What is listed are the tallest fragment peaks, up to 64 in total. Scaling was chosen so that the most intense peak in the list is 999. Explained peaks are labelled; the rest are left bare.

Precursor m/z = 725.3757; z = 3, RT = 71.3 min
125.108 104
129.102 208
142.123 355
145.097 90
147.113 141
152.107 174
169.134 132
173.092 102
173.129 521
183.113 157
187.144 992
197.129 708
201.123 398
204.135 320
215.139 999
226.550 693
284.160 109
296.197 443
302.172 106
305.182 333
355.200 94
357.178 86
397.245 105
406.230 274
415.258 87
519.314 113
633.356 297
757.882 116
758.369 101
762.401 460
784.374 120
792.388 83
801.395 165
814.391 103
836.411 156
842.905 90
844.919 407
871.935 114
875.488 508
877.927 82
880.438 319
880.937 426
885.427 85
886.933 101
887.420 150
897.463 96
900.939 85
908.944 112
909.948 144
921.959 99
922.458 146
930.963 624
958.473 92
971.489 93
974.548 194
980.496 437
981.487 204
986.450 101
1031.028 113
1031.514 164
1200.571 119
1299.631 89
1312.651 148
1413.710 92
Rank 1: unknown

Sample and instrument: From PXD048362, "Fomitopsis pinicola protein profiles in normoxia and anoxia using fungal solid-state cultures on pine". The sample was sourced from Fomitopsis pinicola. The sample was digested using trypsin. Mass spectrometer used: Orbitrap Exploris 480.